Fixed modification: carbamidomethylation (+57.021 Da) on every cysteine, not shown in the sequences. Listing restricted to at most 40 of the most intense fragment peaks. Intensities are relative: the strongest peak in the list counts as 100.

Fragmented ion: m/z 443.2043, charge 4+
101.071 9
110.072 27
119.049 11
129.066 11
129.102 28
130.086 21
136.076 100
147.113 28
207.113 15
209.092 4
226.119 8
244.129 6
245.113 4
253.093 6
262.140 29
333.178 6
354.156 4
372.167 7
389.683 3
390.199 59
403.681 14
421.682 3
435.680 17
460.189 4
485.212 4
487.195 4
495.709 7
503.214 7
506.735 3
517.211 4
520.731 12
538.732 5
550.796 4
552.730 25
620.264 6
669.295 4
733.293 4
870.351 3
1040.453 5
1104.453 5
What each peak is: y1+ +K = 147.113; y2+ +D = 262.140; y3+ +A = 333.178; y4+ +G = 390.199; b3+ +AYH = 372.167; b4+ +D = 487.195; b7++ +M[Oxidation]RE = 460.189; b8++ +A = 495.709; b9+ +N = 1104.453; b9++ = 552.730; y1-H2O+ = 129.102; y1-NH3+ = 130.086; y2-H2O+ = 244.129; y2-NH3+ = 245.113; b3-H2O+ = 354.156; b9-CH4SO+ = 1040.453; a2+ = 207.113; GA-CO internal = 101.071; GA internal = 129.066; HD internal = 253.093; imm H = 110.072; imm Y = 136.076
Candidate sequences:
#1 AYHDM[Oxidation]REANYIGADK (prob. 99%)
Mods: oxidation on M5
Molecular formula: C75H112N22O26S
Theoretical neutral mass: 1768.7839 Da
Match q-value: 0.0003
Neutral mass: 1768.788 Da

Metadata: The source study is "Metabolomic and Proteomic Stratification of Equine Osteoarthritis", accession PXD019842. The specimen is from Equus caballus. Recorded for this sample: material: synovial fluid; extract: ProteoMiner depleted. The enzyme used for digestion was trypsin. Tandem mass spectra were obtained on Q Exactive.